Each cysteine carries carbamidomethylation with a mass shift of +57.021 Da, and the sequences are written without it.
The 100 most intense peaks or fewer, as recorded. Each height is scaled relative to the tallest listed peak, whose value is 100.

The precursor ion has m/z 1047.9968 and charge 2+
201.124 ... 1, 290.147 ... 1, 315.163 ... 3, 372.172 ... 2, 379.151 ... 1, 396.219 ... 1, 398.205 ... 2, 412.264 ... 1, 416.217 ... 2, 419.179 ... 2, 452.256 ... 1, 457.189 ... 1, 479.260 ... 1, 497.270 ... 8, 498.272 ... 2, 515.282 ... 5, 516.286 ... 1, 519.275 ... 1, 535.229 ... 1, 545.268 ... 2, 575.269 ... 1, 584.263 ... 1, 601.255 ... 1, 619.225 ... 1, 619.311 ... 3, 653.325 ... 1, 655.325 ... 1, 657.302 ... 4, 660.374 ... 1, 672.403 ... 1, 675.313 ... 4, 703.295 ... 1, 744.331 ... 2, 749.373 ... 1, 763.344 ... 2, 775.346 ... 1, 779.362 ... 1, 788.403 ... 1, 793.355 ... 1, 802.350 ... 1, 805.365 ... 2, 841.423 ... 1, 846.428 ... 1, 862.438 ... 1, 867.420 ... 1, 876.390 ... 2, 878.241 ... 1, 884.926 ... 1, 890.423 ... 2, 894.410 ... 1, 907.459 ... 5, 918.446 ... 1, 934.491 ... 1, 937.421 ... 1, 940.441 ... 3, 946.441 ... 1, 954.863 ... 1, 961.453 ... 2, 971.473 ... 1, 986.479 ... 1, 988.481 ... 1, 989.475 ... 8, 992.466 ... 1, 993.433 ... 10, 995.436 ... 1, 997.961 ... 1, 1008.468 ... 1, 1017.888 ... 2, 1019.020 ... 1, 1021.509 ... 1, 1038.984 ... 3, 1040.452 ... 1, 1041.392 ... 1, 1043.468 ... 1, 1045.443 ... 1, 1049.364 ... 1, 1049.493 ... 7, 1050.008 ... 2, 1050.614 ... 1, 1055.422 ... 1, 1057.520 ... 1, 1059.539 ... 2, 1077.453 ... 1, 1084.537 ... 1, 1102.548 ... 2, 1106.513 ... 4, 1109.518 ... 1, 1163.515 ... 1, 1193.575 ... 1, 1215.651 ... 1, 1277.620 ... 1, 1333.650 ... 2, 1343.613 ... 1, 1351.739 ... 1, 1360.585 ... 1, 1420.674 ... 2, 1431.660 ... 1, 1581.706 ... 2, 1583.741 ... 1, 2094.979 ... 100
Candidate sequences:
1) TNVTVCSGGIIGMGESIEDR (99%)
Formula: C84H143N25O33S2 | Calculated mass: 2093.9722 Da | Explained intensity: 65% | Bond coverage: 12 of 19 | Source protein: Biotin synthase (bioB, A5FLT1) | Residues: 186-205 | Protein's organism: Flavobacterium johnsoniae | Observed mass: 2093.979 Da | Order not fixed by the main ion series: T1-N2, G12-M13, G14-E15, S16-E18, D19-R20
Labelled peaks: 2094.979 -> parent; 993.433 -> y9; 989.475 -> b10; 497.270 -> b5-H2O; 515.282 -> b5; 1106.513 -> y10; 657.302 -> b6-H2O; 675.313 -> b6; 940.441 -> y18++; 315.163 -> b3; 1038.984 -> parent-H2O++; 619.311 -> y5; 1102.548 -> b11; 805.365 -> y7; 1420.674 -> y14; 398.205 -> b4-H2O; 416.217 -> b4; 744.331 -> b7-H2O; 498.272 -> b5-H2O M+1; 1333.650 -> y13; 876.390 -> b9; 290.147 -> y2; 988.481 -> y19-H2O++; 1084.537 -> b11-H2O; 802.350 -> b8-NH3; 971.473 -> b10-H2O; 516.286 -> b5 M+1

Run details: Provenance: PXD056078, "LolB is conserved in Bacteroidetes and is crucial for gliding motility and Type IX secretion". The sample was prepared from Flavobacterium johnsoniae. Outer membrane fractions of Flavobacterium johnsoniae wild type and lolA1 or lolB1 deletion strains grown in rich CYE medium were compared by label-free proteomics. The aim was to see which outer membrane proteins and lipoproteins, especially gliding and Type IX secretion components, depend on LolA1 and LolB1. The enzyme used for digestion was trypsin. The measurements were made on timsTOF Pro.